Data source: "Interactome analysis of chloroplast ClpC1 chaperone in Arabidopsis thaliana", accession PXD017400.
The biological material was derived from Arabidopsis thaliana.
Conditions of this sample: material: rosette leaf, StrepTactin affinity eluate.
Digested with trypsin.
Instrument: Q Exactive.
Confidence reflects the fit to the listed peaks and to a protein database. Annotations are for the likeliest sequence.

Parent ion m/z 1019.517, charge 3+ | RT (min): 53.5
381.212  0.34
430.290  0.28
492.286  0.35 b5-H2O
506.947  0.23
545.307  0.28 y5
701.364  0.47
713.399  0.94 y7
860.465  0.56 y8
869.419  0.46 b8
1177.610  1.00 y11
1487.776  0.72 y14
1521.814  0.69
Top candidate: (pyro)-QVVSLC(cam)QAPFLLDDPNVGM(ox)IFPADAIAR
Match confidence: 0.60
Measured neutral mass: 3055.529 Da